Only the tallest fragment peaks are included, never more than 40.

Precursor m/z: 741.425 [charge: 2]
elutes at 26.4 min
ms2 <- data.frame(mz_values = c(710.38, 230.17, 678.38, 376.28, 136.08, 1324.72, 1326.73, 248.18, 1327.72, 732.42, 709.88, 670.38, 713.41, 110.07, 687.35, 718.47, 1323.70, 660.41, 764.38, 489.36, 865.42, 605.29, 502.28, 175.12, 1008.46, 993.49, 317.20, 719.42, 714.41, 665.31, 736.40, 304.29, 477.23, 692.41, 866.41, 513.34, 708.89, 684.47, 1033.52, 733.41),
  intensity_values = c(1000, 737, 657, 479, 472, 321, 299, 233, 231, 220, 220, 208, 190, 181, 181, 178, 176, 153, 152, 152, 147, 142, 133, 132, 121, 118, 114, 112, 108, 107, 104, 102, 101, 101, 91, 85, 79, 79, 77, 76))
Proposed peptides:
#1 [+229.1629]-SC[+57.0215]STVTQLK[+229.1629]: high, 99%
Modified residues: a TMT 6/10/11-plex tag on the N-terminus, carbamidomethylation on C2 and a TMT 6/10/11-plex tag on K9; Elemental formula: C57[13C]8H114N14[15N]2O20S; Calculated mass: 1480.8325 Da; Bonds covered: 7 of 8; Observed mass: 1480.835 Da; Order taken from the database: S3-T4
Fragment assignments:
230.17,tag ion
317.20,b1
376.28,y1
477.23,b2
489.36,y2
665.31,b4
718.47,y4
732.42,prec-H2O++
764.38,b5
865.42,b6
993.49,b7

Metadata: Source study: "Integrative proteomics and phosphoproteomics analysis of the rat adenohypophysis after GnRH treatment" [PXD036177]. Taxonomy: Rattus norvegicus. Sample details: material: adenohypophysis; multiplexed conditions: negative control and GnRH (gonadorelin) treated. Protein cleavage by trypsin. Note that the data were acquired on Q Exactive HF with HCD fragmentation.